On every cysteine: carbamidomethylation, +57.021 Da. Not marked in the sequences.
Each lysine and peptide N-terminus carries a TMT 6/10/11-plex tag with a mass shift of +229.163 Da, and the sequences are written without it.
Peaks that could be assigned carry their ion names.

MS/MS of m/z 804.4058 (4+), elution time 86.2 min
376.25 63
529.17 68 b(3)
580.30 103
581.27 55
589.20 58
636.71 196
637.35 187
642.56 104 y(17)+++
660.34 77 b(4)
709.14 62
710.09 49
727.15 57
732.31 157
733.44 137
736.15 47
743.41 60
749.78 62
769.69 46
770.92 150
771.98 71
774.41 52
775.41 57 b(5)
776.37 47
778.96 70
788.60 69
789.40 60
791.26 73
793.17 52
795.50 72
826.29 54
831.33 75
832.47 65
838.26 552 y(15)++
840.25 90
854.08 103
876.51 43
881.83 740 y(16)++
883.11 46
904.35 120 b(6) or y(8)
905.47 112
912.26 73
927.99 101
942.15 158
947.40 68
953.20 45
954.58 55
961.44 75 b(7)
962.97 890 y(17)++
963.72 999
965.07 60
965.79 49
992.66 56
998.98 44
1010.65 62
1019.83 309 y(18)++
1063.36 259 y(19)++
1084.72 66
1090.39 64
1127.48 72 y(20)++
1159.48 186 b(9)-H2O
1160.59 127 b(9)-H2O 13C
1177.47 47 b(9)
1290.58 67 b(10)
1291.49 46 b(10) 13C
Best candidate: EGIMDEGESLYSPANIMLMHHVTAALR [probable]
Formula: C136[13C]4H225N36[15N]O43S3
Precursor mass error: +3.6 ppm
Matched intensity: 46%
Cleavages seen: 9 of 26
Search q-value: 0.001
From protein: Protein translocase subunit SecA (secA, Q8X996)
Protein positions: 289-315
Residues whose order the peaks leave open: E1-I3, E6-G7, P13-R27

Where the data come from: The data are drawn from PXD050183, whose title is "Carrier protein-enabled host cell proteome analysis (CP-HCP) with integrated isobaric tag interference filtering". Sample source (organism): Escherichia coli. DH5-alpha E. coli grown in LB, lysed, trypsin-digested, TMT-labelled and multiplexed with varying carrier proteome and BSA; analysed on Orbitrap Fusion by data-dependent MS2 or SPS-MS3 with real-time search. Sample details: strain: DH5-alpha; material: cell lysate digest; medium: LB broth. The digesting enzyme was trypsin. Tandem mass spectra were obtained on Orbitrap Fusion by means of CID fragmentation. The fragment scans are low resolution (about ±0.5 m/z).